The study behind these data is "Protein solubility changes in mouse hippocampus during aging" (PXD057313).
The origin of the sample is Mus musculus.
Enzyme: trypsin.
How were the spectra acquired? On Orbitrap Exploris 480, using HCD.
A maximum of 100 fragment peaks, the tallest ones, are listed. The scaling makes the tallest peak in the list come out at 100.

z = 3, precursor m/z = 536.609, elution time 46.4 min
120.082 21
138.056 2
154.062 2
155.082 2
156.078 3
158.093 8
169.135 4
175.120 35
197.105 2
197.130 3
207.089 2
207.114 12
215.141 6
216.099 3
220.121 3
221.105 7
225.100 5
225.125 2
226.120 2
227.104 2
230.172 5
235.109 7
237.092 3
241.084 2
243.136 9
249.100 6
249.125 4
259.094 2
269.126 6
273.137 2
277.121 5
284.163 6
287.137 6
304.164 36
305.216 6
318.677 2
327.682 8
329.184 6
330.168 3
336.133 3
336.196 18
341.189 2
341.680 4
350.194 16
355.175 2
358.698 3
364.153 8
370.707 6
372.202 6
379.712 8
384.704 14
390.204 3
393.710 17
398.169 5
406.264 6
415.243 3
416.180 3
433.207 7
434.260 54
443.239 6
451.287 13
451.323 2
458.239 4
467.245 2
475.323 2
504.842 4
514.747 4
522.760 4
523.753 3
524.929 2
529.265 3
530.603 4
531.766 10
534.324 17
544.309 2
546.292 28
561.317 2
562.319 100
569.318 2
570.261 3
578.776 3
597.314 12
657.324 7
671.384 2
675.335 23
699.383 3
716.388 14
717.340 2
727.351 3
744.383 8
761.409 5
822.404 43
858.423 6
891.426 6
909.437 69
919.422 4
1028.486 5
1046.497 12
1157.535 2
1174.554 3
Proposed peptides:
#1 [+304.2071]-EQHSFELEER [high]
Modified residues: a TMTpro tag on the N-terminus
Chemical formula: C63[13C]7H107N17[15N]2O24
Theoretical neutral mass: 1606.7912 Da
Bonds covered: 9 of 9
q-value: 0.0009
Observed mass: 1606.805 Da
Residues the ladder does not order: none
Peak labels: y1 = 175.120, y2 = 304.164, y3 = 433.207, y4 = 546.292, y5 = 675.335, y6 = 822.404, y7 = 909.437, y8 = 1046.497, y8 2+ = 523.753, y9 = 1174.554, b1 = 434.260, b2 = 562.319, b3 = 699.383, b3 2+ = 350.194, b4 2+ = 393.710, b5 2+ = 467.245, b6 2+ = 531.766, y1-NH3 = 158.093, y2-NH3 = 287.137, y3-NH3 = 416.180, y4-NH3 = 529.265, y5-H2O = 657.324, y7-H2O = 891.426, y8-H2O = 1028.486, y8-H2O 2+ = 514.747, y9-NH3 = 1157.535, y9-H2O 2+ = 578.776, b2-H2O = 544.309, b3-H2O 2+ = 341.189, b3-NH3 2+ = 341.680, b4-H2O 2+ = 384.704, b5-H2O 2+ = 458.239, b6-H2O 2+ = 522.760, a1 = 406.264, a2 = 534.324, a3 = 671.384, precursor-H2O 3+ = 530.603, int(HS-CO) = 197.105, int(HS-H2O) = 207.089, int(SF-CO) = 207.114, int(EL-CO) = 215.141, int(HS) = 225.100, int(EL-H2O) = 225.125, int(SF) = 235.109, int(EE-H2O) = 241.084, int(EL) = 243.136, int(FE-CO) = 249.125, int(EE) = 259.094, int(FE) = 277.121, int(SFE) = 364.153, int(FEL) = 390.204, Imm-F = 120.082, whole tag = 305.216